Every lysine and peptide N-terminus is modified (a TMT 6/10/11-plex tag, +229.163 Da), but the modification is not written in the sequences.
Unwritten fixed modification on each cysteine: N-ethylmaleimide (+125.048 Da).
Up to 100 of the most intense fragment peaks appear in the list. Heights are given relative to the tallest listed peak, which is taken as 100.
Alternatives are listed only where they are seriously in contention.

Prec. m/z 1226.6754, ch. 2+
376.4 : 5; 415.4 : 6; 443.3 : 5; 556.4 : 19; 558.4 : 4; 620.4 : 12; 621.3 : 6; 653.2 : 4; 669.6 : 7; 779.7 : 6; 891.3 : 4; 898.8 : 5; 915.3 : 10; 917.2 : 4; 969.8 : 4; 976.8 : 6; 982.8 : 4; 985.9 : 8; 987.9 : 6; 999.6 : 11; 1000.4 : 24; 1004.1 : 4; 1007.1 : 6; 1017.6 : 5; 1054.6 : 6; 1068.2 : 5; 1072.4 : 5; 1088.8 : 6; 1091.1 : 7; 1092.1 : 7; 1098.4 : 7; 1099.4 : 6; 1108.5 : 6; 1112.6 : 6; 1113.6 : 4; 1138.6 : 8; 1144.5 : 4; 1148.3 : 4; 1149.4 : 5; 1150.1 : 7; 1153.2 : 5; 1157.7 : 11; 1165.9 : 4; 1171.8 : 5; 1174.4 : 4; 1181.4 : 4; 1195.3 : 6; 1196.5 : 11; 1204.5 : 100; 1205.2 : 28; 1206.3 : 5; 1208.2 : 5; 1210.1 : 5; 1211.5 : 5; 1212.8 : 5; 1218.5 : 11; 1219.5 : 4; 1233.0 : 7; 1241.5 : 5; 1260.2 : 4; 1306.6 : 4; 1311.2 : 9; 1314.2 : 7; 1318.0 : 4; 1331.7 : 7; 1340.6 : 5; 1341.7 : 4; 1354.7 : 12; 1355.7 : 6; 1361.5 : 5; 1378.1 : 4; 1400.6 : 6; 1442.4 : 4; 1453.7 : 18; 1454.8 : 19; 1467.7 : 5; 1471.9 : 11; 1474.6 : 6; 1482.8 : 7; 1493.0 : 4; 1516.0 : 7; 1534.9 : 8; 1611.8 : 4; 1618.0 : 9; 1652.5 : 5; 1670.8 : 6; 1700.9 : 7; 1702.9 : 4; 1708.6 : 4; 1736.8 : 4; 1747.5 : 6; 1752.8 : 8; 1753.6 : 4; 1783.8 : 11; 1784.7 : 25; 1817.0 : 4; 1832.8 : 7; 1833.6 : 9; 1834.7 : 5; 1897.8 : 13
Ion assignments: 376.4: y1 +K, 620.4: y3 +LM, 999.6: y6 +TYD, 1098.4: y7 +V, 1340.6: y9 +EL, 1783.8: y12 +NCT, 443.3: b2 +NV, 556.4: b3 +I, 1112.6: b7, 1241.5: b8 +E, 1354.7: b9 +L, 1453.7: b10 +V, 1700.9: b12-NH3, 1218.5: p-NH3(2+), 621.3: y3 13C, 1099.4: y7 13C, 1113.6: b7 13C, 1341.7: y9 13C, 1355.7: b9 13C, 1454.8: b10 13C
Best match: NVIINCTELVTYDLMK
P(correct): 99%
Monoisotopic mass: 2451.3159 Da; Error: +8.3 ppm; Intensity explained: 22%; Cleavages seen: 9 of 15; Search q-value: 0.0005; Source protein: Mitochondrial brown fat uncoupling protein 1 (Ucp1, P12242); Position in protein: 184-199; Species: Mus musculus; Precursor neutral mass: 2451.336 Da

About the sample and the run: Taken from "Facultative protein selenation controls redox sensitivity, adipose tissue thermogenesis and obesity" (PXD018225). Source organism: Mus musculus. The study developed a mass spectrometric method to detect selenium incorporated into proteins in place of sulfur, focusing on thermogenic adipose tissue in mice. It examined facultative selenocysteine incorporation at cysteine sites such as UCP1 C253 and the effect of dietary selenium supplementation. Enzymatic digestion was performed using trypsin. Acquired on LTQ Orbitrap Velos with CID. Fragment masses are of low resolution, good to about 0.5 m/z.